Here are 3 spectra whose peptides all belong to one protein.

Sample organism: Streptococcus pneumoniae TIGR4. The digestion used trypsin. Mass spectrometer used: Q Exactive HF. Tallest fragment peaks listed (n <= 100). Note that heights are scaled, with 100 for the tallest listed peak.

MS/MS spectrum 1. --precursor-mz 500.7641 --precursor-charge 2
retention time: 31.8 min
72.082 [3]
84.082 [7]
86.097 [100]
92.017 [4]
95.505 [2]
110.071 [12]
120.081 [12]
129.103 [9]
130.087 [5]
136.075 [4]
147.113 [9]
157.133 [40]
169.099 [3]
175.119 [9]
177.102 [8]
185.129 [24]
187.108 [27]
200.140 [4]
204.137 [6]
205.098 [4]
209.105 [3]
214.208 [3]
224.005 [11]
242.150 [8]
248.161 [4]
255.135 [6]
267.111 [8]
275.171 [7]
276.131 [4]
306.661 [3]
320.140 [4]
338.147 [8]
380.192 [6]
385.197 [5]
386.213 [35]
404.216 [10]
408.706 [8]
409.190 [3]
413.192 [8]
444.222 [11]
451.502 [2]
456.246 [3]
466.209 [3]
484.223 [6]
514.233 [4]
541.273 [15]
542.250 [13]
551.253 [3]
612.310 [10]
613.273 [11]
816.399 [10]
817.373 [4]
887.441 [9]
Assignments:
| m/z | ion |
|---|---|
| 147.113 | y1 |
| 204.137 | y2 |
| 275.171 | y3 |
| 404.216 | y4 |
| 541.273 | y5 |
| 612.310 | y6 |
| 306.661 | y6²⁺ |
| 380.192 | y7²⁺ |
| 816.399 | y8 |
| 408.706 | y8²⁺ |
| 887.441 | y9 |
| 444.222 | y9²⁺ |
| 185.129 | b2 |
| 242.150 | b3 |
| 129.103 | y1-H2O |
| 130.087 | y1-NH3 |
| 187.108 | y2-NH3 |
| 157.133 | a2 |
| 177.102 | internal GF-CO |
| 205.098 | internal GF |
| 209.105 | internal AH |
| 267.111 | internal HE |
| 338.147 | internal AHE |
| 413.192 | internal GFAH |
| 84.082 | immonium K-NH3 |
| 86.097 | immonium L/I |
| 110.071 | immonium H |
| 120.081 | immonium F |
Best hit: IAGFAHEAGK
ID confidence: 99%
Alternative assignments: none close

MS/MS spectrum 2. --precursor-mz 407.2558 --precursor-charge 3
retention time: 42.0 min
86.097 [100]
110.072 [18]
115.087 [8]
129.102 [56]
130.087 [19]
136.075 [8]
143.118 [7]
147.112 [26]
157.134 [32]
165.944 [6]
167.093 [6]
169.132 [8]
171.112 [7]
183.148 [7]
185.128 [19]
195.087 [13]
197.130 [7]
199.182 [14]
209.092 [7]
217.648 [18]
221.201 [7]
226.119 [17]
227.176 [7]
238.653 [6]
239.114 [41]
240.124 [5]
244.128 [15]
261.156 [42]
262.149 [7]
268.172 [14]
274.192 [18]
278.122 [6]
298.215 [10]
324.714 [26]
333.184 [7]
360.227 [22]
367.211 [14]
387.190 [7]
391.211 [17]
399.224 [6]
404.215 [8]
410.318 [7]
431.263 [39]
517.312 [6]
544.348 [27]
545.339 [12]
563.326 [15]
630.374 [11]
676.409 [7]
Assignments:
| m/z | ion |
|---|---|
| 147.112 | y1 |
| 261.156 | y2 |
| 360.227 | y3 |
| 431.263 | y4 |
| 544.348 | y5 |
| 239.114 | b2 |
| 367.211 | b3 |
| 563.326 | b5 |
| 676.409 | b6 |
| 129.102 | y1-H2O |
| 130.087 | y1-NH3 |
| 244.128 | y2-NH3 |
| 143.118 | internal AV-CO |
| 157.134 | internal LA-CO |
| 169.132 | internal PV-CO |
| 171.112 | internal AV |
| 185.128 | internal LA |
| 197.130 | internal PV |
| 199.182 | internal IL-CO |
| 227.176 | internal IL |
| 298.215 | internal ILA |
| 86.097 | immonium L/I |
| 110.072 | immonium H |
Best hit: THKPVILAVNK
ID confidence: 99%
Alternative assignments: none close

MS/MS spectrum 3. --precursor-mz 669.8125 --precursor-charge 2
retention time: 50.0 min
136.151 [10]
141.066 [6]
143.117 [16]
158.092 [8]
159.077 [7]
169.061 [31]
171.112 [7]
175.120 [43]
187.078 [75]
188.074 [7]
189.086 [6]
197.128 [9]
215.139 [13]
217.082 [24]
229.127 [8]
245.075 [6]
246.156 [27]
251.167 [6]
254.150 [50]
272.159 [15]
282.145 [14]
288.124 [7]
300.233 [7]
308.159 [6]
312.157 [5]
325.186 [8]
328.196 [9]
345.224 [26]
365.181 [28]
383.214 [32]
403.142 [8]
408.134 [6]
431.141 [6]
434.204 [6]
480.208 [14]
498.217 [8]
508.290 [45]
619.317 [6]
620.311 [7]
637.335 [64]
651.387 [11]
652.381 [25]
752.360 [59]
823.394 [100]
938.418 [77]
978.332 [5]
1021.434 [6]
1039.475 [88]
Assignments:
| m/z | ion |
|---|---|
| 175.120 | y1 |
| 246.156 | y2 |
| 345.224 | y3 |
| 508.290 | y4 |
| 637.335 | y5 |
| 752.360 | y6 |
| 823.394 | y7 |
| 938.418 | y8 |
| 1039.475 | y9 |
| 158.092 | y1-NH3 |
| 229.127 | y2-NH3 |
| 328.196 | y3-NH3 |
| 619.317 | y5-H2O |
| 620.311 | y5-NH3 |
| 169.061 | b2-H2O |
| 282.145 | b3-H2O |
| 498.217 | b5-H2O |
| 159.077 | a2 |
| 272.159 | a3 |
| 143.117 | internal GI-CO |
| 171.112 | internal GI |
| 189.086 | internal TD-CO |
| 197.128 | internal IT-H2O |
| 215.139 | internal IT |
| 217.082 | internal TD |
| 245.075 | internal DE |
| 431.141 | internal DADE |
Best hit: EGITDADEYVAR
ID confidence: 99%
Alternative assignments: none close

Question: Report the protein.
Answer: GTPase Der (der, P64062).

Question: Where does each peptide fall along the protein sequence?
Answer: EGITDADEYVAR (94-105), THKPVILAVNK (110-120), IAGFAHEAGK (278-287).

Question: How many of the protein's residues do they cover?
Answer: The peptides include 33 of the 436 residues of the protein (8%).